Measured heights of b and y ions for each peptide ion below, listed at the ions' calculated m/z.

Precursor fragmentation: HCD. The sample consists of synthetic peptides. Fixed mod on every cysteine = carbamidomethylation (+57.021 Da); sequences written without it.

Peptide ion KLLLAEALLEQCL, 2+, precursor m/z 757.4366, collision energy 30
132.102;39 = y(1),
242.186;19 = b(2),
292.133;999 = y(2),
355.270;91 = b(3),
370.239;9 = b(7)^2,
420.191;209 = y(3),
426.781;24 = b(8)^2,
468.354;144 = b(4),
483.323;36 = b(9)^2,
539.392;144 = b(5),
547.845;74 = b(10)^2,
549.234;56 = y(4),
611.874;58 = b(11)^2,
662.318;80 = y(5),
668.434;144 = b(6),
691.889;158 = b(12)^2,
739.471;239 = b(7),
775.402;32 = y(6),
846.439;29 = y(7),
852.555;554 = b(8),
965.639;553 = b(9),
975.482;16 = y(8),
1046.519;24 = y(9),
1094.682;357 = b(10),
1222.741;296 = b(11),
1382.771;9 = b(12)

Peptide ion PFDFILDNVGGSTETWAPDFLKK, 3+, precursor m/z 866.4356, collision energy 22
147.113;113 = y(1),
245.128;545 = b(2),
275.208;62 = y(2),
360.155;479 = b(3),
507.224;375 = b(4),
535.360;74 = y(4),
553.306;133 = y(9)^2,
620.308;467 = b(5),
711.867;54 = y(12)^2,
733.392;364 = b(6),
747.440;422 = y(6),
768.888;353 = y(14)^2,
818.477;400 = y(7),
848.419;337 = b(7),
932.957;519 = y(17)^2,
989.499;999 = y(18)^2,
1004.556;201 = y(8),
1046.042;306 = y(19)^2,
1061.530;156 = b(9),
1105.604;163 = y(9),
1119.576;255 = y(20)^2,
1177.089;735 = y(21)^2,
1234.647;97 = y(10),
1250.623;240 = y(22)^2,
1536.769;100 = y(14)

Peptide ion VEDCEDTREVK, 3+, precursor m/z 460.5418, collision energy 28
147.113;97 = y(1),
229.118;152 = b(2),
246.181;75 = y(2),
316.690;123 = y(5)^2,
518.740;213 = y(8)^2,
576.253;999 = y(9)^2,
632.373;54 = y(5),
640.775;773 = y(10)^2,
747.400;42 = y(6),
1005.394;48 = b(8)